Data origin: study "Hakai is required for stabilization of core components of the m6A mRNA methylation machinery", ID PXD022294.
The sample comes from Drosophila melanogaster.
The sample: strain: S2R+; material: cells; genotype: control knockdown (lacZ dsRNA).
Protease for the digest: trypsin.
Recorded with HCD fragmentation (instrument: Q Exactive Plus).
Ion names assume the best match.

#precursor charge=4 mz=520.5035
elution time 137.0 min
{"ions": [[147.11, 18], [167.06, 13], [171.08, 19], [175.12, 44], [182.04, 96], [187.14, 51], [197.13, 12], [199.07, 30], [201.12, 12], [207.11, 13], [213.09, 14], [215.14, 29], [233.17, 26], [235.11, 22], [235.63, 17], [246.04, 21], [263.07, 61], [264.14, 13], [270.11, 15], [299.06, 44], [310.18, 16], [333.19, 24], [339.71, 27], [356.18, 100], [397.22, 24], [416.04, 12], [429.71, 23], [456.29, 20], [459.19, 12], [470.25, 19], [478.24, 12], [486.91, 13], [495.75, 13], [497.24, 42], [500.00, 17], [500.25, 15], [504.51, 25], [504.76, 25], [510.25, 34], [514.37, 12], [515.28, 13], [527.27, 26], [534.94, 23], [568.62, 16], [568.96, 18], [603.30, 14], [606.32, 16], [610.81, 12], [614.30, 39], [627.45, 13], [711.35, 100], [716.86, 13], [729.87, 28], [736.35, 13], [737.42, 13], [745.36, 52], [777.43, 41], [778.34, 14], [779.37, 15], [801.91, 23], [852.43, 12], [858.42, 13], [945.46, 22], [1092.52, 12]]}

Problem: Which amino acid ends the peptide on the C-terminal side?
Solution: It is arginine (R).

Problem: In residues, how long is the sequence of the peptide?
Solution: Residue count: 19.

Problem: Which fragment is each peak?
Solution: {"y1 +R": 175.12, "y3 +AS": 333.19, "y4 +H": 470.25, "y4²⁺": 235.63, "y5 +G": 527.27, "y5²⁺": 264.14, "y6 +S": 614.30, "y7 +P": 711.35, "y7²⁺": 356.18, "y8 +F": 858.42, "y8²⁺": 429.71, "y9 +S": 945.46, "y10 +F": 1092.52, "y11²⁺ +K": 610.81, "y13²⁺ +PD": 716.86, "y13³⁺": 478.24, "y14²⁺ +G": 745.36, "y14³⁺": 497.24, "y15²⁺ +I": 801.91, "y15³⁺": 534.94, "y16²⁺ +T": 852.43, "y16³⁺": 568.62, "y17³⁺ +L": 606.32, "b2 +DM[Oxidation]": 263.07, "y14-H2O²⁺": 736.35, "b2-CH4SO": 199.07, "b4-H2O": 459.19, "precursor-CH4SO⁴⁺": 504.51, "LT-CO internal": 187.14, "LT-H2O internal": 197.13, "FS-CO internal": 207.11, "PD internal": 213.09, "LT internal": 215.14, "FS internal": 235.11, "GPD internal": 270.11, "precursor-CH4SO⁴⁺ 13C": 504.76, "y16³⁺ 13C": 568.96}

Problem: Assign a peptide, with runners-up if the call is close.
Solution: DM[Oxidation]LTIGPDKFSFPSGHASR (confidence 0.99)